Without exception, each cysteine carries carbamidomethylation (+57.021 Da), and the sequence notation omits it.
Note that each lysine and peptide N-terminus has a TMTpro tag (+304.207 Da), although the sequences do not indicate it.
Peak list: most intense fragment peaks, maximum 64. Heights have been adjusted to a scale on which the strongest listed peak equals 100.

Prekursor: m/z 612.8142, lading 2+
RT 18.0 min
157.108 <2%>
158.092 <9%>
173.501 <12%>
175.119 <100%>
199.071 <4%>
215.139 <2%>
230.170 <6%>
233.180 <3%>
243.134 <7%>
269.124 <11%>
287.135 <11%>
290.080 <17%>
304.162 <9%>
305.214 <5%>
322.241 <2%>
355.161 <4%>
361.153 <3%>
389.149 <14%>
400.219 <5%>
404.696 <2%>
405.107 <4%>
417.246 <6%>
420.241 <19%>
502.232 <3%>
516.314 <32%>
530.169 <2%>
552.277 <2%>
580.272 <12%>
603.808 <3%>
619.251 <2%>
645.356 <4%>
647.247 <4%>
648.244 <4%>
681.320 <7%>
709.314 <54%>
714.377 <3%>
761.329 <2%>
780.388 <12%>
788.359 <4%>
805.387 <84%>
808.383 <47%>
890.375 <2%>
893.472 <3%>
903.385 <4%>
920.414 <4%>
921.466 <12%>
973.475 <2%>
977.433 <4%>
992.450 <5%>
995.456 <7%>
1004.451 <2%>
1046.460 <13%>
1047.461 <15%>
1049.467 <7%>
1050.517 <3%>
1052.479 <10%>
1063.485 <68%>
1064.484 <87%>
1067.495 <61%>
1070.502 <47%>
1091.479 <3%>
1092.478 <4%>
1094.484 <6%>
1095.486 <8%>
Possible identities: {"DCEVIER": 0.99}
Monoisotopic mass: 1223.6141 Da | Matched intensity: 53% | Cleavages seen: 6 of 6 | Protein match: Dynamin-1-like protein (Dnm1l, O35303) | Taxon: Rattus norvegicus | Neutral mass: 1223.614 Da | Residues the ladder does not order: none
Fragment ions: y1 = 175.12, y6 = 805.39, b3 = 709.31, b4 = 808.38, y4 = 516.31, b1 = 420.24, int CE = 290.08, int CEV = 389.15, a4 = 780.39, b2 = 580.27, b5 = 921.47, y2-NH3 = 287.14, y1-NH3 = 158.09, y2 = 304.16, int IE = 243.13, a3 = 681.32, y3 = 417.25, y3-NH3 = 400.22, intact tag = 305.21, y5 = 645.36, y6-NH3 = 788.36, int CEVI = 502.23, precursor-H2O^2 = 603.81, b6 = 1050.52, a5 = 893.47, a2 = 552.28, int IE-CO = 215.14, y1-H2O = 157.11

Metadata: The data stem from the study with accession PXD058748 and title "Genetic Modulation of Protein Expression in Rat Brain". Taxon: Rattus norvegicus. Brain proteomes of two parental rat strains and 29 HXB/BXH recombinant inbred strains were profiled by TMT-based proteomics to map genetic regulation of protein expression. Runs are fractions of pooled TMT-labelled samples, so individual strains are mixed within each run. Experimental condition: material: whole brain. Enzyme used for proteolysis: trypsin. Note that the data were acquired on Orbitrap Fusion with HCD fragmentation.